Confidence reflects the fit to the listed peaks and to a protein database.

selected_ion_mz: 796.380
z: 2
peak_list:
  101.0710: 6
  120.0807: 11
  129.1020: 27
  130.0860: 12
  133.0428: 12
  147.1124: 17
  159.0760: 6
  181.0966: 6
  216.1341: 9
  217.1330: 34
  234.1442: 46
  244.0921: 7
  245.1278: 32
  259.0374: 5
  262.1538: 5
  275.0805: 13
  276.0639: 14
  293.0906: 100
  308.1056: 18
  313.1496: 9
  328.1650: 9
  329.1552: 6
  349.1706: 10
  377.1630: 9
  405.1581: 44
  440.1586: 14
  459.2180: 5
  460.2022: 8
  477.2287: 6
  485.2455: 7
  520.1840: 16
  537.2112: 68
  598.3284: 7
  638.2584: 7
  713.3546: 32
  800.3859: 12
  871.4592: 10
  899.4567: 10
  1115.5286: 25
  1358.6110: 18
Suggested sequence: (cam)-RDGVLDSVTDQDSK
How sure: 45%
Not ruled out: RD(cam)GVLDSVTDQDSK [20%]; something unlisted [35%]
Same sequence; the site is what is uncertain.
Assigned peaks, taking the likeliest candidate: {"147.11": "y1", "234.14": "y2", "349.17": "y3", "477.23": "y4", "329.16": "b2", "485.25": "b4", "598.33": "b5", "713.35": "b6", "800.39": "b7", "899.46": "b8", "1115.53": "b10", "1358.61": "b12", "129.10": "y1-H2O", "130.09": "y1-NH3", "216.13": "y2-H2O", "459.22": "y4-H2O", "460.20": "y4-NH3", "871.46": "a8", "101.07": "Q immonium"}

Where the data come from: The analysed material came from Rattus norvegicus. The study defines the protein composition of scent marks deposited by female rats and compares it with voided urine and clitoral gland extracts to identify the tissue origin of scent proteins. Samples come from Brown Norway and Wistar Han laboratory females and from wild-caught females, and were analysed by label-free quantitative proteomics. Experimental condition: method: nanoLC-MS/MS, data-dependent acquisition, label-free. The protein sample was treated with trypsin for digestion.